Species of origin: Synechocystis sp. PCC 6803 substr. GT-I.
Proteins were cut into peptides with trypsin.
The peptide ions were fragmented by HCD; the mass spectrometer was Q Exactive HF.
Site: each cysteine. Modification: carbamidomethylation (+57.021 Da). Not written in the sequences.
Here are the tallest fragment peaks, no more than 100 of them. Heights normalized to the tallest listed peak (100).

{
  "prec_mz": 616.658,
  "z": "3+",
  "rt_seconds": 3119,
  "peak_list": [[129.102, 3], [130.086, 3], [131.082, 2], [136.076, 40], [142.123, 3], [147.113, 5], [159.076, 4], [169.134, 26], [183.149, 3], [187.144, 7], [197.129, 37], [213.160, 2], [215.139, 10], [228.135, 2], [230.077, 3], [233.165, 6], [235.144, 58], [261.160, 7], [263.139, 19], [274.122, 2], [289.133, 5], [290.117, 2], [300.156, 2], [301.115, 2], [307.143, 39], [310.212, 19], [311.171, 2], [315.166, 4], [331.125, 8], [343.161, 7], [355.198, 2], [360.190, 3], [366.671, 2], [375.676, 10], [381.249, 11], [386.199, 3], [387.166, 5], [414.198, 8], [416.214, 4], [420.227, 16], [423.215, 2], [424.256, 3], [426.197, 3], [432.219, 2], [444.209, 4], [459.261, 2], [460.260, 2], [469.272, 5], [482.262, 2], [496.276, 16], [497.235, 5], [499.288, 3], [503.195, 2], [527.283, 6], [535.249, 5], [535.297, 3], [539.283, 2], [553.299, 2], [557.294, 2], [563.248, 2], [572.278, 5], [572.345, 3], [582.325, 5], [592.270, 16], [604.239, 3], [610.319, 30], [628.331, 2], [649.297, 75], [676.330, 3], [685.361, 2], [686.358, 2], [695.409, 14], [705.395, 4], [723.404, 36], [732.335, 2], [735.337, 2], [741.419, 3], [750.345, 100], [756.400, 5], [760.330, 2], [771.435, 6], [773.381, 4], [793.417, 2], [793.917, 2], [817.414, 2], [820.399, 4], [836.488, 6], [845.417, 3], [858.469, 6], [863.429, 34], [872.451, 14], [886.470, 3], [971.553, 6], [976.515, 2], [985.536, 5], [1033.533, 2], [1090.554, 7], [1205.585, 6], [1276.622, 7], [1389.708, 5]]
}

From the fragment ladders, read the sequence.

The precursor ion (m/z 616.658, charge 3+) has a neutral mass of 1846.952 Da.

y ladder (C-terminus first), start = water + proton (19.018):
y1 147.113: +128.095 = K
y2 307.143: +160.030 = C(+57.02)
y3 420.227: +113.084 = L/I
y4 535.249: +115.022 = D
y5 592.270: +57.021 = G
y6 649.297: +57.027 = G
y7 750.345: +101.048 = T
y8 863.429: +113.084 = L/I
y9 976.515: +113.086 = L/I
y10 1033.533: +57.018 = G
y11 1090.554: +57.021 = G
y12 1205.585: +115.031 = D
y13 1276.622: +71.037 = A
y14 1389.708: +113.086 = L/I
Final y -> MH+: 458.25 = residues not identified by this step

b ladder from the N-terminus, baseline proton = 1.007:
b2 263.139: +262.132 = maybe V + Y; order not shown
b3 360.190: +97.051 = P
b4 459.261: +99.071 = V
b5 572.345: +113.084 = L/I
b(n) 872.451: +300.106 = maybe H + Y, or N + W; order not shown
b(n) 985.536: +113.085 = L/I

That gives [gap 262.132]PVLADGGLLTGGDLCK; these steps do not settle the rest. Any L could be I.

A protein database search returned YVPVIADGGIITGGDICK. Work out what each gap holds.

Gap 262.132 -> YV (262.132)
Whole peptide: calculated 1846.950 Da, measured 1846.952.

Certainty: 0.99
Interpreted peaks:
y1-H2O: 129.102
y1-NH3: 130.086
internal TG-CO: 131.082
immonium Y: 136.076
y1: 147.113
internal TG: 159.076
internal VP-CO: 169.134
internal IT-CO: 187.144
internal VP: 197.129
internal VI: 213.160
internal IT: 215.139
internal GGI: 228.135
internal DGG: 230.077
a2: 235.144
b2: 263.139
internal IC: 274.122
y2-H2O: 289.133
y2-NH3: 290.117
internal IAD: 300.156
internal ADGG: 301.115
y2: 307.143
internal PVI: 310.212
internal TGGD: 331.125
internal DGGI: 343.161
b3: 360.190
y7-H2O(2+): 366.671
y7(2+): 375.676
internal PVIA: 381.249
y3: 420.227
y8-H2O(2+): 423.215
y8(2+): 432.219
b4: 459.261
internal PVIAD: 496.276
y4: 535.249
internal PVIADG: 553.299
b5: 572.345
y5: 592.270
y6: 649.297
y7-H2O: 732.335
y7: 750.345
y16(2+): 793.417
y16(2+)+i: 793.917
y8-H2O: 845.417
y8: 863.429
b9: 872.451
y9: 976.515
b10: 985.536
y10: 1033.533
y11: 1090.554
y12: 1205.585
y13: 1276.622
y14: 1389.708